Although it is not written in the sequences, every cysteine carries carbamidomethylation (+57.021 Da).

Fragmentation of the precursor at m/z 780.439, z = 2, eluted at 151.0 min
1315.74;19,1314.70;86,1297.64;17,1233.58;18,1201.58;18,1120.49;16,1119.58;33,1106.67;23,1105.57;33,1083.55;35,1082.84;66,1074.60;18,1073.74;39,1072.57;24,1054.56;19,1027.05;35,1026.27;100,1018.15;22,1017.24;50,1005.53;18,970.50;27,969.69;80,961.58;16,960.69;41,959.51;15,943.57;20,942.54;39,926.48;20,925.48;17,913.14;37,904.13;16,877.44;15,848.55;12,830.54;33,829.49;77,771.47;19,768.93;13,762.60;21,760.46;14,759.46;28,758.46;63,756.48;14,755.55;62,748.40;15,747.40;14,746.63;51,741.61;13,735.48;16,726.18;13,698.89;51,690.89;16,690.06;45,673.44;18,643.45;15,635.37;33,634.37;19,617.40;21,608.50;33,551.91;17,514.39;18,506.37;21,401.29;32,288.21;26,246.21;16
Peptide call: VDLLNQEIEFLKV, probability 99%
PTMs: none | Molecular formula: C72H118N16O22 | Share of listed intensity explained: 20% | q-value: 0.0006 | Taxon: Homo sapiens | Cleavage: one end was not made by the enzyme | Order not shown by the fragments: V1-D2, K12-V13
Explained peaks: 246.21 y2, 506.37 y4, 635.37 y5, 673.44 y11(2+), 748.40 y6, 771.47 prec-H2O(2+), 877.44 y7, 925.48 b8, 1005.53 y8, 1054.56 b9, 1119.58 y9, 1120.49 y9 isotope, 1201.58 b10, 1297.64 b11-NH3, 1314.70 b11, 1315.74 b11 isotope

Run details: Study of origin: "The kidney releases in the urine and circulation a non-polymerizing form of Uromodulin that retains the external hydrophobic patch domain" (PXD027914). The material is from Homo sapiens. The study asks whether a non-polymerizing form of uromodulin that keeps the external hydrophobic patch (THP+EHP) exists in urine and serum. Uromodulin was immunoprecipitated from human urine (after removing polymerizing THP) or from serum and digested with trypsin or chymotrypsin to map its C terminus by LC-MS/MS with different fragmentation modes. Digestion was done with trypsin. Precursor fragmentation: CID. Fragments were measured at unit resolution, so match them within 0.5 m/z.